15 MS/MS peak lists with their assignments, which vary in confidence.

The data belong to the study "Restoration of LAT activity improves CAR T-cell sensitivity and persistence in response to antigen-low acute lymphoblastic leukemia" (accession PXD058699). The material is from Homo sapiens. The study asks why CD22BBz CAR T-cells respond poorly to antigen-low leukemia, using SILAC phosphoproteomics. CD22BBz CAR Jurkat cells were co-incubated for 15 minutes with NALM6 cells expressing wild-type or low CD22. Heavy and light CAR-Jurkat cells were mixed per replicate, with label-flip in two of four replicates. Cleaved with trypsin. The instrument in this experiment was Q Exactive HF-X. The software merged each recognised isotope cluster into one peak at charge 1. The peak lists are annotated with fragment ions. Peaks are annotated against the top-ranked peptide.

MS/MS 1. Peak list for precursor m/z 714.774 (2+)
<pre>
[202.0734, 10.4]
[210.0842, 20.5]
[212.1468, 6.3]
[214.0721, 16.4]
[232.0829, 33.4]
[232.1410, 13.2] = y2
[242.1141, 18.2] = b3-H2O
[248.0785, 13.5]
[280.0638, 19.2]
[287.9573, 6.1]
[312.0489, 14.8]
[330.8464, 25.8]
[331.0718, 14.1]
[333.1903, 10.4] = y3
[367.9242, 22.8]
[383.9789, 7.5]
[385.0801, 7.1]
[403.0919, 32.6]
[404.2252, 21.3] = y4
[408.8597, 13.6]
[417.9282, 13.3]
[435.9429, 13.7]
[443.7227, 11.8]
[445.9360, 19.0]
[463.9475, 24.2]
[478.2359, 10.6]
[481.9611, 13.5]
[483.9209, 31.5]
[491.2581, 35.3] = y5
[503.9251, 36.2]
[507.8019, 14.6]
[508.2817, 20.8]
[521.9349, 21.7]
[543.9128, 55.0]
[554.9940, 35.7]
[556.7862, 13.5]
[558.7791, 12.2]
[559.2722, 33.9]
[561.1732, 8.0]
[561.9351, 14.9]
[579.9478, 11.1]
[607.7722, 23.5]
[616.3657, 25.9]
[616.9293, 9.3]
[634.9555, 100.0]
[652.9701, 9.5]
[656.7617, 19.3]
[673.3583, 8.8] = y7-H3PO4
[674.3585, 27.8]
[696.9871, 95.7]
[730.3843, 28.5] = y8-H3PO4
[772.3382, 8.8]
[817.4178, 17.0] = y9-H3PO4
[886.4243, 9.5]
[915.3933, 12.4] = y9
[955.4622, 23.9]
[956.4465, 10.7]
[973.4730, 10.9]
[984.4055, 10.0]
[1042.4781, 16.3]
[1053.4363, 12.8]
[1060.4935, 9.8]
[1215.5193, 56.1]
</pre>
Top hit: ATSSS(ph)SGS(ph)LSATGR (prob. 45%); else ATS(ph)SSSGS(ph)LSATGR (prob. 20%); else ATSS(ph)SSGS(ph)LSATGR (prob. 15%); else AT(ph)SSSSGS(ph)LSATGR (prob. 10%)
The doubt is over which residue is modified.
Observed mass: 1427.533 Da

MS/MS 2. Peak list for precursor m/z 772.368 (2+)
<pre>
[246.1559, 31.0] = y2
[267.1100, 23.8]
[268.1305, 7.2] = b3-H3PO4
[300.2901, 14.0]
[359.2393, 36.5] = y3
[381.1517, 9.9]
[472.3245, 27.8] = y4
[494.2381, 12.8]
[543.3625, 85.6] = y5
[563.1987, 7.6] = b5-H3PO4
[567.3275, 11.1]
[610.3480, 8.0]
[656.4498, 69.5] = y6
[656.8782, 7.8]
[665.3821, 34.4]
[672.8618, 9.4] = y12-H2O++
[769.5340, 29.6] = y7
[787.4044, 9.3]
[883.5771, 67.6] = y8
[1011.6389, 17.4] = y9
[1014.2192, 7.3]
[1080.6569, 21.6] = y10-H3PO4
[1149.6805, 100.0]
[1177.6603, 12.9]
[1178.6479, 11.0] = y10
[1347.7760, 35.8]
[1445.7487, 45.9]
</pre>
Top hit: T(ph)PSS(ph)QNLLALLAR (prob. 65%); else TPS(ph)S(ph)QNLLALLAR (prob. 35%)
The doubt is over which residue is modified.
Observed mass: 1542.721 Da

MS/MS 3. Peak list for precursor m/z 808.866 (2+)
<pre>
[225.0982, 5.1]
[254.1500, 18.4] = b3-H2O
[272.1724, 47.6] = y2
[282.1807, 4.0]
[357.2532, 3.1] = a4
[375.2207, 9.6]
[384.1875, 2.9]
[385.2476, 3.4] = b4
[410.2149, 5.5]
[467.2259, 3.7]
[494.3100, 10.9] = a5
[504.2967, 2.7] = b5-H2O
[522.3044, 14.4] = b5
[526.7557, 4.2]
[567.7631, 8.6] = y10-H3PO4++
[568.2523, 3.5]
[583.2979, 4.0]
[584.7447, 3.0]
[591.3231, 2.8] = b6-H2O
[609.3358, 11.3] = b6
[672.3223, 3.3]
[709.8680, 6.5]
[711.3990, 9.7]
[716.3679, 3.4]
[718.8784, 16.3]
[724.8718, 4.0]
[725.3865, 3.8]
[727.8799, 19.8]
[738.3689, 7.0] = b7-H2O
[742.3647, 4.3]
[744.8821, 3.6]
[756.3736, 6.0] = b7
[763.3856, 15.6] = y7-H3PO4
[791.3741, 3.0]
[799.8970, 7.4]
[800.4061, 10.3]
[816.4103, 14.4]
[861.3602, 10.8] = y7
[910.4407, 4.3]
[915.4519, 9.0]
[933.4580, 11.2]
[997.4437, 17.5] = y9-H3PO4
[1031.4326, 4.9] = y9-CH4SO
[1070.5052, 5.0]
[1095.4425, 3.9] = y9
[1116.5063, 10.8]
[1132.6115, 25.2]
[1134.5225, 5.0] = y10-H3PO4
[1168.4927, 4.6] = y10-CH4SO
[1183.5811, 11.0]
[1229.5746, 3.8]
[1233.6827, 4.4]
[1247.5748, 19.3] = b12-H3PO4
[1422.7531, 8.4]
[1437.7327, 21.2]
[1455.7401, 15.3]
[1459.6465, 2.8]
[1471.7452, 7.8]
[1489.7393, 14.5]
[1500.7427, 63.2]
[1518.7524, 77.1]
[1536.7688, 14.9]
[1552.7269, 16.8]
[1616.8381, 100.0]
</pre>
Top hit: ASLLHSM(ox)PTHSS(ph)PR (prob. 50%); else ASLLHSM(ox)PT(ph)HSSPR (prob. 40%)
The doubt is over which residue is modified.
Observed mass: 1615.717 Da

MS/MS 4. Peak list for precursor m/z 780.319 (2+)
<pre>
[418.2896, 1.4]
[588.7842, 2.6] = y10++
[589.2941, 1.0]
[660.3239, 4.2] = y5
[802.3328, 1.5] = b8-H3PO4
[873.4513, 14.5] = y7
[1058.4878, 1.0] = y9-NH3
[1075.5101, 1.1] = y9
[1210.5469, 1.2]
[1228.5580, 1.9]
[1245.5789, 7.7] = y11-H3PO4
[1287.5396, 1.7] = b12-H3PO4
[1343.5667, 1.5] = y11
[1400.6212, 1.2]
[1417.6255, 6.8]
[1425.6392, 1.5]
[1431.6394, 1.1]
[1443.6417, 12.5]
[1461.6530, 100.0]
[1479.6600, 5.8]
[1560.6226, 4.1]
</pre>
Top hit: TDS(ph)TSDGRPAWMR (prob. 80%); else T(ph)DSTSDGRPAWMR (prob. 15%)
The doubt is over which residue is modified.
Observed mass: 1558.623 Da

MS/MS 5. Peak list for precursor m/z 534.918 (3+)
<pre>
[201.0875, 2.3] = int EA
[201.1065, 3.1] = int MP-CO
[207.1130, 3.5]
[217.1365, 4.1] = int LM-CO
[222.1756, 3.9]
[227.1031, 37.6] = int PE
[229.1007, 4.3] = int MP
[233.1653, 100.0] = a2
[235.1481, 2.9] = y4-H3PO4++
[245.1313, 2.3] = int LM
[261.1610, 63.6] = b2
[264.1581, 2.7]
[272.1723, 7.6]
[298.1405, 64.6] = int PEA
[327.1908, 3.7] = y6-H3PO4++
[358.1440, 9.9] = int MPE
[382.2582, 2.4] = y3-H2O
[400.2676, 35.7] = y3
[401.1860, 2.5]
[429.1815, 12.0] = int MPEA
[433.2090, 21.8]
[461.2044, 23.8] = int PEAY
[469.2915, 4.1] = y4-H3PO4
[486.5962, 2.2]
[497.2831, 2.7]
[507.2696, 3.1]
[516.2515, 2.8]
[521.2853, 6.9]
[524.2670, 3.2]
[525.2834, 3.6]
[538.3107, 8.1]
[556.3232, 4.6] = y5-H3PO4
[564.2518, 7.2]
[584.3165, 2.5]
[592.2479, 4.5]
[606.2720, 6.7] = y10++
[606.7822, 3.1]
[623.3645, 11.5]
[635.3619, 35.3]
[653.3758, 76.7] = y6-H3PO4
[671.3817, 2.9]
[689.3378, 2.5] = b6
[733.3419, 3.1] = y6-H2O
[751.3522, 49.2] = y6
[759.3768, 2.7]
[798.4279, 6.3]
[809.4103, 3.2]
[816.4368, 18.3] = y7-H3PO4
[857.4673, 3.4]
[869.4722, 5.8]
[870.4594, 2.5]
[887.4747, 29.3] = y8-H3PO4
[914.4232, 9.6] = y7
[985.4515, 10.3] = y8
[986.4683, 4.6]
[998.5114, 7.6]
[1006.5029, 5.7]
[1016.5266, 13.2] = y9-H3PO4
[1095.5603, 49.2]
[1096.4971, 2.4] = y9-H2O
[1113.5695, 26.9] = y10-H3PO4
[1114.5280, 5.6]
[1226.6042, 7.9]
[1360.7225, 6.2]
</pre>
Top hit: FLMPEAYPSS(ph)PRK (prob. 99%)
PTMs: phosphorylation on S10
Chemical formula: C70H108N17O22PS
Observed mass: 1601.732 Da

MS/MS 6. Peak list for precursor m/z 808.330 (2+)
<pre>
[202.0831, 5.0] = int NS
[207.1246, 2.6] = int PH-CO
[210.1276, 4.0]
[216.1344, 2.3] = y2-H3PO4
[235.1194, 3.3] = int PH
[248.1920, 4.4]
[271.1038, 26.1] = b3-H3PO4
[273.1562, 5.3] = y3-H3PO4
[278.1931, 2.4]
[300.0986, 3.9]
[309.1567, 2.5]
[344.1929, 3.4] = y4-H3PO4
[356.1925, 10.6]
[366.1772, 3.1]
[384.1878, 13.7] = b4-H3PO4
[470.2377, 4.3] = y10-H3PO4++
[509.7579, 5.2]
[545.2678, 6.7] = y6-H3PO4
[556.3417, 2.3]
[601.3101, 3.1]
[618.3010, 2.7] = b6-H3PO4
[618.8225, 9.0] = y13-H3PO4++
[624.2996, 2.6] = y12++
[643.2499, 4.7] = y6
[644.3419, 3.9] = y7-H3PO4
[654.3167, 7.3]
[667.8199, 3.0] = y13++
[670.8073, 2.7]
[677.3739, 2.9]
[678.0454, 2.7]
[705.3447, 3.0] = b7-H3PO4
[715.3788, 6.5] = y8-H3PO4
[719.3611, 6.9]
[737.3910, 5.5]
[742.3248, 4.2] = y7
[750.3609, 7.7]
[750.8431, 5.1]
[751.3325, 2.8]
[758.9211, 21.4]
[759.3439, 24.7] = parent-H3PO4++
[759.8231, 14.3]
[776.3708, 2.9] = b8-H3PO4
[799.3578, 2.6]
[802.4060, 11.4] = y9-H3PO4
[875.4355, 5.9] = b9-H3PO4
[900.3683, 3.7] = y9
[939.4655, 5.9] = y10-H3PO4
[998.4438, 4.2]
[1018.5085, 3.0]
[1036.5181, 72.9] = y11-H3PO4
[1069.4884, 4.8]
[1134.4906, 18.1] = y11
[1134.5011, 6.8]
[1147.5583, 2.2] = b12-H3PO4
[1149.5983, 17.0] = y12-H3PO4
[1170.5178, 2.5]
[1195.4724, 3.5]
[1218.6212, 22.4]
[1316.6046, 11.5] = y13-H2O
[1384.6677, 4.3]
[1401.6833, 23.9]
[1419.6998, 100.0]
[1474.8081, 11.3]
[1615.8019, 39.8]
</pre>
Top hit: S(ph)NSLPHSAVSNAGS(ph)K (prob. 65%); else SNS(ph)LPHSAVSNAGS(ph)K (prob. 35%)
The doubt is over which residue is modified.
Observed mass: 1614.645 Da

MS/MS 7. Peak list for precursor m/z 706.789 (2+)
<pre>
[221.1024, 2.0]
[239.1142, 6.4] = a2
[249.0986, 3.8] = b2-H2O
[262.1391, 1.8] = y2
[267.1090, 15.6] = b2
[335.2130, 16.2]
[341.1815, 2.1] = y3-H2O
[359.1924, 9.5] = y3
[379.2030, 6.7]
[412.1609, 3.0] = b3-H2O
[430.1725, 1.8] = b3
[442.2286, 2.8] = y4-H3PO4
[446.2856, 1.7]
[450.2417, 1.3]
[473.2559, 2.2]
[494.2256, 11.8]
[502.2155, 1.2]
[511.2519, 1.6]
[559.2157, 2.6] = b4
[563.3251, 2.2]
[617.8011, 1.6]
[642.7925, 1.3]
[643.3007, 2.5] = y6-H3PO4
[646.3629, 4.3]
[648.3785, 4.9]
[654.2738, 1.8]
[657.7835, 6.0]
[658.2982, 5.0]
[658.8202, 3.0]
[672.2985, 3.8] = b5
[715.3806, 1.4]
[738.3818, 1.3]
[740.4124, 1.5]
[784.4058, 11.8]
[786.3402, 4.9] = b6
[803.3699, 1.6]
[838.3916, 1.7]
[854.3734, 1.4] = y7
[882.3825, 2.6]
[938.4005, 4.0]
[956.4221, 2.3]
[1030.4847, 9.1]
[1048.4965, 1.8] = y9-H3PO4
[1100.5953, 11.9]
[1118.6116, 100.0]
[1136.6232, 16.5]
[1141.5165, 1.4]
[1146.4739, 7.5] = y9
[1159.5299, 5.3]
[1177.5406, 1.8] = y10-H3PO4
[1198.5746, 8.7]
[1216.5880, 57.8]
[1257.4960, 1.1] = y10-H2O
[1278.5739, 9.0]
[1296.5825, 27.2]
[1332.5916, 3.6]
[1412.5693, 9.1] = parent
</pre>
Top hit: HEYELNST(ph)PDK (prob. 80%); else HEYELNS(ph)TPDK (prob. 20%)
The doubt is over which residue is modified.
Observed mass: 1411.563 Da

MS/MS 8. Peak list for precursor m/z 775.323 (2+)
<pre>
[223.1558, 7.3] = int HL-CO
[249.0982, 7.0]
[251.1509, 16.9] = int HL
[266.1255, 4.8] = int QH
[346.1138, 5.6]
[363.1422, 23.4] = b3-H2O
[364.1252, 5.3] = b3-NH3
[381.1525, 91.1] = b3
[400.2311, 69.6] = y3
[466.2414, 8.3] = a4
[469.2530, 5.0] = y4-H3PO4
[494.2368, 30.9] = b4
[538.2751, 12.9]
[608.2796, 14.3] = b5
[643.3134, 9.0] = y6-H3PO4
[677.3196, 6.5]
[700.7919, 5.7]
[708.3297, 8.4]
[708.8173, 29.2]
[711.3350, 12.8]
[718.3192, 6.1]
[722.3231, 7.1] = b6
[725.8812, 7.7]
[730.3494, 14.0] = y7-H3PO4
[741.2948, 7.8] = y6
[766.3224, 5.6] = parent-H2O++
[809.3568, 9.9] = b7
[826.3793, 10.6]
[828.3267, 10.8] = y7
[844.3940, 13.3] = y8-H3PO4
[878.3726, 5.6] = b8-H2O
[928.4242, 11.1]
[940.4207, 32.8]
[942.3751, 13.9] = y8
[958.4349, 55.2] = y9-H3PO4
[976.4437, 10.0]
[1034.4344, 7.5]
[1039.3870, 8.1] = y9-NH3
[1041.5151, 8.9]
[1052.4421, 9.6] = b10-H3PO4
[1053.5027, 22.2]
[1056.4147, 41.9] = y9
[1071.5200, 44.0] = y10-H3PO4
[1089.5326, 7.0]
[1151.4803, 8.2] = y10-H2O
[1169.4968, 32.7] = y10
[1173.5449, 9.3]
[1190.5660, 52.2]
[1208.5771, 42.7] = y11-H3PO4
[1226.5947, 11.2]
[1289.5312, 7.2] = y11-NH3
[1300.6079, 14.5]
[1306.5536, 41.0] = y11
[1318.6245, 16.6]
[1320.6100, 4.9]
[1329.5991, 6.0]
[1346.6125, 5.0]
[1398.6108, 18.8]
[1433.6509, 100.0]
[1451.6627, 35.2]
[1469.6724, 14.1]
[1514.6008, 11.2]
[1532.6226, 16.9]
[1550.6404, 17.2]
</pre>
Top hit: DQHLNNSSSS(ph)PQR (prob. 95%)
PTMs: phosphorylation on S10
Chemical formula: C57H93N22O27P
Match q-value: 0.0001
Observed mass: 1548.631 Da

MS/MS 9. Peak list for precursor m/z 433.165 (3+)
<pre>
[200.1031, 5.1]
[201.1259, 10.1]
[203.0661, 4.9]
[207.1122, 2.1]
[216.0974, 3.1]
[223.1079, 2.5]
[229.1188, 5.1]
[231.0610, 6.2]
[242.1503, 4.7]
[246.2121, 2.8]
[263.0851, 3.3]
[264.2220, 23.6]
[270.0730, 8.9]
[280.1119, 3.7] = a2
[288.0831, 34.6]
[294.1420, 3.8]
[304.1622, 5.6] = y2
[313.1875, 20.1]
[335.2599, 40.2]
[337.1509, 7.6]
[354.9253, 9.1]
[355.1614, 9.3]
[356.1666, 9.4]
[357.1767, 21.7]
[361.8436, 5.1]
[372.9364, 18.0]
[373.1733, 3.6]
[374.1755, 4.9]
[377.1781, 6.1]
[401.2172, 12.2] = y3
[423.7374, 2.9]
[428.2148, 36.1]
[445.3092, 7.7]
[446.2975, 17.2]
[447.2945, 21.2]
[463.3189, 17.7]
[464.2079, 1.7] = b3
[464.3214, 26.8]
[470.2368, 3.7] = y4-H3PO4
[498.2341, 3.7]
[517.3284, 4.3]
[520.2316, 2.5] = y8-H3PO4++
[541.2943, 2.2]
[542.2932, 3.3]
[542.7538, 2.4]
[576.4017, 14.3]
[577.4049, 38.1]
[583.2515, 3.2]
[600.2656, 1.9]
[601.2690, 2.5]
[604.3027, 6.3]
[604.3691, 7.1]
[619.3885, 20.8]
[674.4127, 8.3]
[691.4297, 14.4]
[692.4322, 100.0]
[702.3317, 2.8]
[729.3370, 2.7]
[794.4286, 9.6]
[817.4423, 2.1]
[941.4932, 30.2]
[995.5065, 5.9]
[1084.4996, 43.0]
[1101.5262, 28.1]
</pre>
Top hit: C(cam)FRS(ph)VS(ph)PER (prob. 90%)
PTMs: carbamidomethylation on C1, phosphorylation on S4 and phosphorylation on S6
Chemical formula: C47H78N16O21P2S
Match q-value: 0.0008
Observed mass: 1296.473 Da

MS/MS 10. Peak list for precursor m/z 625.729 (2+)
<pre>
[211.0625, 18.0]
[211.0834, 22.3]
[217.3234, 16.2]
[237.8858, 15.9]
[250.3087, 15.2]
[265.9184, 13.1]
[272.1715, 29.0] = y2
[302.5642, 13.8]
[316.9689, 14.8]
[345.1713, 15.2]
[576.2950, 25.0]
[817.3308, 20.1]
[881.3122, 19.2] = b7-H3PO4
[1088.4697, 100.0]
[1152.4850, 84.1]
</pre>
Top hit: RDYDDM(ox)S(ph)PR (prob. 60%)
Observed mass: 1249.443 Da

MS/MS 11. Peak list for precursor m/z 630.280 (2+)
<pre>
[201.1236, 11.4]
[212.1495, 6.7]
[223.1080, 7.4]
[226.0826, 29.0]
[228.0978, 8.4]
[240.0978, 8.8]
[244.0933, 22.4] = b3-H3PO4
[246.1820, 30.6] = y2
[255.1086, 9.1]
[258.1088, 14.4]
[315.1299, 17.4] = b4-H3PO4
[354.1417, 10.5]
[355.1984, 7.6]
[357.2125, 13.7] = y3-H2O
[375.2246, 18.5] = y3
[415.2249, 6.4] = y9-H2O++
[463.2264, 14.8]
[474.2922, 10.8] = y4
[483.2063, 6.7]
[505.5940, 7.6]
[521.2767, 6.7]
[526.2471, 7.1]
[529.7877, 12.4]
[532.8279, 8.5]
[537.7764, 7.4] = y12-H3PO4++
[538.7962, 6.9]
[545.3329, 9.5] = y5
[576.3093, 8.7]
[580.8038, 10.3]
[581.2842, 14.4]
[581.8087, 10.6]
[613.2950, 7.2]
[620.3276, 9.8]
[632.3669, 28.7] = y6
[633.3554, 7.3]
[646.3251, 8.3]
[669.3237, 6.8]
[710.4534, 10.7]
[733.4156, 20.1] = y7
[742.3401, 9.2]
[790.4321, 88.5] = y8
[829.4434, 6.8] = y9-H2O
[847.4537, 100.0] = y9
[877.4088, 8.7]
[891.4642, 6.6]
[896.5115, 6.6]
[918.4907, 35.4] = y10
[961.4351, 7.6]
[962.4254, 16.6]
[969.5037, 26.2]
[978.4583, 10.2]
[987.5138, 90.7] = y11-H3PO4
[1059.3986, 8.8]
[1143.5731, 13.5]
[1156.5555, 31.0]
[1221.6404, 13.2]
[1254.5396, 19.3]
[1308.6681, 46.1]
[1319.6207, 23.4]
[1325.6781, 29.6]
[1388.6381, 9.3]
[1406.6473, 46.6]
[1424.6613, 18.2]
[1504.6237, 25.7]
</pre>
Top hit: SSS(ph)AGGTSAVEVK (prob. 65%); else SS(ph)SAGGTSAVEVK (prob. 25%); else S(ph)SSAGGTSAVEVK (prob. 5%)
The doubt is over which residue is modified.
Observed mass: 1258.545 Da

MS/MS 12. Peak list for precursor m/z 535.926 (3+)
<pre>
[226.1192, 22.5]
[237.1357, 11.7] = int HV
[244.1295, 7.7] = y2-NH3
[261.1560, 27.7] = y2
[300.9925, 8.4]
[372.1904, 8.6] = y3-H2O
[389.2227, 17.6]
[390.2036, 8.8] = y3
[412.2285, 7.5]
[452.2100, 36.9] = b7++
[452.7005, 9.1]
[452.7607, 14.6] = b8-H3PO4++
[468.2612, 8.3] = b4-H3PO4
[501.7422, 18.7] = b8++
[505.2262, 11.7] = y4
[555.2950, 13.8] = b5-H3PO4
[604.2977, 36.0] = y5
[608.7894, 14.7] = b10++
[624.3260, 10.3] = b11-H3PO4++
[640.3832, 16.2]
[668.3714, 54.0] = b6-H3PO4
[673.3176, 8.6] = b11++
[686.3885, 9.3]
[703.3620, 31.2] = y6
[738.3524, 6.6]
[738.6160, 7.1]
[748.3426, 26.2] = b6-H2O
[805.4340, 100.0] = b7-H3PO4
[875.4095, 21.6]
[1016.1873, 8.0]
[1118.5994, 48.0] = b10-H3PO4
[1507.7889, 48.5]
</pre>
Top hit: RLS(ph)ESLHVVDENK (prob. 70%); else RLSES(ph)LHVVDENK (prob. 25%)
The doubt is over which residue is modified.
Observed mass: 1604.756 Da

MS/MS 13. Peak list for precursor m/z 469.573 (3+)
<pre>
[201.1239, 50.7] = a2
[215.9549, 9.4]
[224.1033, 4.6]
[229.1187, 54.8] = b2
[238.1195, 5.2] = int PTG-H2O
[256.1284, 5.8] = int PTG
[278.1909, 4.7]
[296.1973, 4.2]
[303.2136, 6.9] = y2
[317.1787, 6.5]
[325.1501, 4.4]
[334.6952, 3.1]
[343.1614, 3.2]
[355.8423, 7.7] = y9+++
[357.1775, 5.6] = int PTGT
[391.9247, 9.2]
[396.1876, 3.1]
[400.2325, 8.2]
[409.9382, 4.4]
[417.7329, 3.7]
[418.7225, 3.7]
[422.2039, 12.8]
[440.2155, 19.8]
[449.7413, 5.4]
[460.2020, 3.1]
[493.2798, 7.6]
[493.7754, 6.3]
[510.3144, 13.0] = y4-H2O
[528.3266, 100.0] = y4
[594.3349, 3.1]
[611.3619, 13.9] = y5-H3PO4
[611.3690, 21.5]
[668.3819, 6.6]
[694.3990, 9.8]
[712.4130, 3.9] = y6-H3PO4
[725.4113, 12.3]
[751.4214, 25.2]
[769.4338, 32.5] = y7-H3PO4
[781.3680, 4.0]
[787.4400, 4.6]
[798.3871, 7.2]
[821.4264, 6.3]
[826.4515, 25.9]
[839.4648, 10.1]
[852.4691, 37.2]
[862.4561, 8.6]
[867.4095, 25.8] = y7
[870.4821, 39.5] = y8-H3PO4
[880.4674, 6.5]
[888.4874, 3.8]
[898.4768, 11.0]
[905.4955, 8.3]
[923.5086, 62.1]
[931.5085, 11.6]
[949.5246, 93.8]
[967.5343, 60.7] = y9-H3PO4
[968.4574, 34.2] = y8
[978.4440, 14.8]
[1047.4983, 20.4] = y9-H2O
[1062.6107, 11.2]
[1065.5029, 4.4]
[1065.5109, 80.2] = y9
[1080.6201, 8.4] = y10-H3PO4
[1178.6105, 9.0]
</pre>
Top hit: LDIPTGTT(ph)PQRK (prob. 95%)
PTMs: phosphorylation on T8
Chemical formula: C57H100N17O22P
Observed mass: 1405.697 Da

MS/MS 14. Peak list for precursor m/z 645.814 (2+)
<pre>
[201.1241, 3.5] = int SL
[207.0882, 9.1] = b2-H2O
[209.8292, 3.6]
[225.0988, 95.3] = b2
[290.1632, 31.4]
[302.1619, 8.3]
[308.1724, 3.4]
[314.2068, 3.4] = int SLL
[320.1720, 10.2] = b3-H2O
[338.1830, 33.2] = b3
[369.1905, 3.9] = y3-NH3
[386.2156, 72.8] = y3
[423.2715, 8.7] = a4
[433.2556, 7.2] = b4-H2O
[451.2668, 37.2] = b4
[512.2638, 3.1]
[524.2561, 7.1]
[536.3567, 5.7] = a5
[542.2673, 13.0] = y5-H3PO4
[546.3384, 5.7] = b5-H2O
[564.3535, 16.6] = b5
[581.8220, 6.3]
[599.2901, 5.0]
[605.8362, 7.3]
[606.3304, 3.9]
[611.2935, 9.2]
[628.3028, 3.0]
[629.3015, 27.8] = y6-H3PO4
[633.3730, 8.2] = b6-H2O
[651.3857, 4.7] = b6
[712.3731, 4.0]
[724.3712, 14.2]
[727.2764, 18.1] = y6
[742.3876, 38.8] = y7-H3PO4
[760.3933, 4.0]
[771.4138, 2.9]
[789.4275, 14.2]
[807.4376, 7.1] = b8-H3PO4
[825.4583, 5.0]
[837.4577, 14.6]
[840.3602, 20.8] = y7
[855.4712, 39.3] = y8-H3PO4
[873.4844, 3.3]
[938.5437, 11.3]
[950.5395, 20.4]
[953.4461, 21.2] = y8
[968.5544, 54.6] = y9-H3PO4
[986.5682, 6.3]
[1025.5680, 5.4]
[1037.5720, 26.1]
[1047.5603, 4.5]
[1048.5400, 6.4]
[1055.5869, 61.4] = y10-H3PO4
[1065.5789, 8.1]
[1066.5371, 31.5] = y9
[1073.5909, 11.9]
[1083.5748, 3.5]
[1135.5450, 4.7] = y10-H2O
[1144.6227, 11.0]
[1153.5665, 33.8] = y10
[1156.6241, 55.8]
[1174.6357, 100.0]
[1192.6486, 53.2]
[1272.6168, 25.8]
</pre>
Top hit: HSLLLSSS(ph)PNR (prob. 85%); else HSLLLSS(ph)SPNR (prob. 15%)
The doubt is over which residue is modified.
PTMs: phosphorylation on S8
Chemical formula: C51H88N17O20P
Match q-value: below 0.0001
Observed mass: 1289.613 Da

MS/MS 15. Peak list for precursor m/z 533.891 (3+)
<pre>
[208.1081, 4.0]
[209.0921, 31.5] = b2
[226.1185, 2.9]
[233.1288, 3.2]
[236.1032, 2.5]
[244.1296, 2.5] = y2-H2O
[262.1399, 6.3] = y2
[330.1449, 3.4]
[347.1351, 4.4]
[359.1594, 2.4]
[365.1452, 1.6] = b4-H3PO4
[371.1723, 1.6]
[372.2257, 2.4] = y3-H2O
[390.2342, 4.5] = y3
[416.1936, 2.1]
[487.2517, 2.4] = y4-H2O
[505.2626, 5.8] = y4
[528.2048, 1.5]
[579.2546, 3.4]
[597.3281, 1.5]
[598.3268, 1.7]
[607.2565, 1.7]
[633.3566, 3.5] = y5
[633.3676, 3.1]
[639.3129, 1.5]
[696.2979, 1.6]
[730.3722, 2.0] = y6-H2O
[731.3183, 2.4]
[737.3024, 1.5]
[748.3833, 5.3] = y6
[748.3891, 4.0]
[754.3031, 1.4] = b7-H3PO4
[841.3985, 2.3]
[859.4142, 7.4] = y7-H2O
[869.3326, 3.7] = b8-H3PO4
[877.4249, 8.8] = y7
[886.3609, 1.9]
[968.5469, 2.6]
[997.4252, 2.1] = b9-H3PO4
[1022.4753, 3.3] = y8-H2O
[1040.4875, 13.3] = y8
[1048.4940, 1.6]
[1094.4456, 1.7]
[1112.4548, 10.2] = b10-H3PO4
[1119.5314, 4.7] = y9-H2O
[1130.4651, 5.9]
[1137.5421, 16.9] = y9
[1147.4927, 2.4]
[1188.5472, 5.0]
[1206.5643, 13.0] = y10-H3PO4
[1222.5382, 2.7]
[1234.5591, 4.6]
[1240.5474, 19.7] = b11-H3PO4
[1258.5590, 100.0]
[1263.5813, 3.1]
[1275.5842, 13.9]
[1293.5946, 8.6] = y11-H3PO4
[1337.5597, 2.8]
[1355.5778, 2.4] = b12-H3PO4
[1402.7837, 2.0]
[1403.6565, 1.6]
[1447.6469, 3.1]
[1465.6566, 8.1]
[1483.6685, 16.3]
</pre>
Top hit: (pyro)-QPSS(ph)PYEDKDKDK (prob. 85%); else (pyro)-QPS(ph)SPYEDKDKDK (prob. 15%)
The doubt is over which residue is modified.
PTMs: cyclisation to pyroglutamate on the N-terminus and phosphorylation on S4
Chemical formula: C65H99N16O29P
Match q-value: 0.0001
Observed mass: 1598.651 Da